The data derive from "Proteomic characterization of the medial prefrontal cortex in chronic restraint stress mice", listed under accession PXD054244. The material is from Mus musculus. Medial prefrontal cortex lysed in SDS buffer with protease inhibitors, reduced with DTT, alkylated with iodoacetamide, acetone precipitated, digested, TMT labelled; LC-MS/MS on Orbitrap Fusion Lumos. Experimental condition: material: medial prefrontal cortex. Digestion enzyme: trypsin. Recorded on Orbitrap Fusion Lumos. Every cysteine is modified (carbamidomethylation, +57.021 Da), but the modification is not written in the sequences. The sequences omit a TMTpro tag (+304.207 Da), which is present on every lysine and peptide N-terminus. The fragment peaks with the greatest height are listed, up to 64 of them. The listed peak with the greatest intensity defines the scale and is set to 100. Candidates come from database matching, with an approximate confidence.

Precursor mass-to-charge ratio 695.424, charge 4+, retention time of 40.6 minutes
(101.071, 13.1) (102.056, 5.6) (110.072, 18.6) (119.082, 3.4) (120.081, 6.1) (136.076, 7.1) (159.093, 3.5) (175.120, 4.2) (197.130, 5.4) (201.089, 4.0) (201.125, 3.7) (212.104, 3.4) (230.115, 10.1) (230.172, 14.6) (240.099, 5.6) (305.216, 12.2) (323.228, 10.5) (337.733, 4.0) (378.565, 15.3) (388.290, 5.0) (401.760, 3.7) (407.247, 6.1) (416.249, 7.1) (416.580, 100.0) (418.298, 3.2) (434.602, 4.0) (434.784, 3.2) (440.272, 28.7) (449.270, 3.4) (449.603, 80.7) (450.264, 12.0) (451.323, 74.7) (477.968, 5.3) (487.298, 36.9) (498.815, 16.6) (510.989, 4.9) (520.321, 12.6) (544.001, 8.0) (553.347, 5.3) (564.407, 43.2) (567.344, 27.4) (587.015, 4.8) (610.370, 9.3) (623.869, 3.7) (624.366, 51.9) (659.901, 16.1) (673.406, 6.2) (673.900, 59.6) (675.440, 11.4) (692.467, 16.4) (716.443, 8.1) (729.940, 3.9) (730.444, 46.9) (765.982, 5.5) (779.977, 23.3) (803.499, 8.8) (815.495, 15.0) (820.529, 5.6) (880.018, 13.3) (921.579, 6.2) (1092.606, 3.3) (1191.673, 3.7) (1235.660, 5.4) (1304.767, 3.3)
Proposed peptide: KMQHNVLVAEVTQQLK
Reliability: high, 99%
Elemental formula: C105[13C]21H215N27[15N]6O33S | Bond coverage: 14 of 15 | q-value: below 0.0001 | Precursor neutral mass: 2777.667 Da | Residues the ladder does not order: K1-M2
Marked peaks: y1 (451.323); y2 (564.407); y3 (692.467); y4 (820.529); y5 (921.579); b2^2 (434.784); b3^2 (498.815); b4^2 (567.344); b4^3 (378.565); b5^2 (624.366); b5^3 (416.580); b6^2 (673.900); b6^3 (449.603); b7^2 (730.444); b7^3 (487.298); b8^2 (779.977); b8^3 (520.321); b9^2 (815.495); b9^3 (544.001); b10^2 (880.018); b10^3 (587.015); y3-NH3 (675.440); y4-NH3 (803.499); internal-AE (201.089); internal-VT (201.125); internal-TQ-H2O (212.104); internal-TQ (230.115); imm(Q) (101.071); imm(E) (102.056); imm(H) (110.072); cleaved tag (305.216)